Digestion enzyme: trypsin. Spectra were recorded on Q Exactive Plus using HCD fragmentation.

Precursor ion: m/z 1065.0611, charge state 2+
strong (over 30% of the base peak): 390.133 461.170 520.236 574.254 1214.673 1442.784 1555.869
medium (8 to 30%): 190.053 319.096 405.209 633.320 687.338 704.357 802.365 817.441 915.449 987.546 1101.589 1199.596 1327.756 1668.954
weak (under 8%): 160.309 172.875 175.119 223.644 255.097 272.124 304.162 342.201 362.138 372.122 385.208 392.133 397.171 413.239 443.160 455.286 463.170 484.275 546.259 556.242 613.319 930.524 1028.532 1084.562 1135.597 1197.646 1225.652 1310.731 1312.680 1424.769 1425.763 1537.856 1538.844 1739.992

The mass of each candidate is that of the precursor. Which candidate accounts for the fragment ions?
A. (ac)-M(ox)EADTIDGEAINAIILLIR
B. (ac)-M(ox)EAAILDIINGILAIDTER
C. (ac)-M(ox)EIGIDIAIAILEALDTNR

B, which is (ac)-M(ox)EAAILDIINGILAIDTER. Totals of matched b and y ions: 5 for A, 28 for B and 3 for C.

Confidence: 99%
Fragment assignments: 175.119 -> y1 | 304.162 -> y2 | 405.209 -> y3 | 520.236 -> y4 | 633.320 -> y5 | 704.357 -> y6 | 817.441 -> y7 | 930.524 -> y8 | 987.546 -> y9 | 1101.589 -> y10 | 1214.673 -> y11 | 1327.756 -> y12 | 1442.784 -> y13 | 1555.869 -> y14 | 1668.954 -> y15 | 1739.992 -> y16 | 190.053 -> b1 | 319.096 -> b2 | 390.133 -> b3 | 461.170 -> b4 | 574.254 -> b5 | 687.338 -> b6 | 802.365 -> b7 | 915.449 -> b8 | 1028.532 -> b9 | 1199.596 -> b11 | 1312.680 -> b12 | 1425.763 -> b13 | 1084.562 -> y10-NH3 | 1197.646 -> y11-NH3 | 1310.731 -> y12-NH3 | 1424.769 -> y13-H2O | 1537.856 -> y14-H2O | 1538.844 -> y14-NH3 | 255.097 -> b2-CH4SO | 372.122 -> b3-H2O | 397.171 -> b4-CH4SO | 443.160 -> b4-H2O | 556.242 -> b5-H2O | 1135.597 -> b11-CH4SO | 362.138 -> a3 | 546.259 -> a5 | 272.124 -> int. EAA | 342.201 -> int. ILD | 385.208 -> int. EAAI | 413.239 -> int. AILD | 455.286 -> int. ILDI